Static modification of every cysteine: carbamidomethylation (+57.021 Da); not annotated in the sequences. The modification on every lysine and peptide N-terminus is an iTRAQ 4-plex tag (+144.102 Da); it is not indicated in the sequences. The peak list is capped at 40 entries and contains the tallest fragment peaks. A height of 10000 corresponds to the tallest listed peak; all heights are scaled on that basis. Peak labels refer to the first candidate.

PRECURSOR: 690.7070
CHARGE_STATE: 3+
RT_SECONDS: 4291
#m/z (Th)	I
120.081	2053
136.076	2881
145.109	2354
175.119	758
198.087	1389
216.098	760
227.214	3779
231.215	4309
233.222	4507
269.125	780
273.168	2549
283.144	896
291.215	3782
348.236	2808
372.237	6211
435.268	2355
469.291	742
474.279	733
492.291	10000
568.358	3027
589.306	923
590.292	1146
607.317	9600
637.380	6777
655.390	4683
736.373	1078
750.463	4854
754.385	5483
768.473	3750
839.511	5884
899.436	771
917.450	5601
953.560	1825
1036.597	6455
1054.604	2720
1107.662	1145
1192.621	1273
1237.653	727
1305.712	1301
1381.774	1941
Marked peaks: 291.215 -> y1, 348.236 -> y2, 435.268 -> y3, 492.291 -> y4, 607.317 -> y5, 754.385 -> y6, 917.450 -> y7, 273.168 -> b1, 372.237 -> b2, 469.291 -> b3, 568.358 -> b4, 655.390 -> b5, 768.473 -> b6, 839.511 -> b7, 953.560 -> b8, 1054.604 -> b9, 474.279 -> y4-H2O, 589.306 -> y5-H2O, 590.292 -> y5-NH3, 736.373 -> y6-H2O, 899.436 -> y7-H2O, 637.380 -> b5-H2O, 750.463 -> b6-H2O, 1036.597 -> b9-H2O, 198.087 -> internal-NT-H2O, 216.098 -> internal-NT, 120.081 -> imm(F), 136.076 -> imm(Y), 145.109 -> whole tag
Suggested sequence: QVPVSLANTVYFN[Deamidated]GSGK (0.99)
Calculated monoisotopic mass: 2069.1037 Da
Matched intensity: 83%
Measured neutral mass: 2069.099 Da
Order taken from the database: none

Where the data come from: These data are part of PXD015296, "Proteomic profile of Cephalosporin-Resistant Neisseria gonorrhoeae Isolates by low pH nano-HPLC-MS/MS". The sample was prepared from Neisseria gonorrhoeae. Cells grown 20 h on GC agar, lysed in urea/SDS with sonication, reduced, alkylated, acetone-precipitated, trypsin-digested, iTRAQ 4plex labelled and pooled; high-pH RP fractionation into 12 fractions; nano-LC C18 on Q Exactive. Experimental condition: material: cells; medium: GC agar; time: 20 h growth; extract: whole-cell lysate, tryptic peptides; itraq channels: reference strain ATCC 49226 (114) and three cephalosporin-resistant clinical isolates (115, 116, 117). The digestion used trypsin. Spectra from Q Exactive.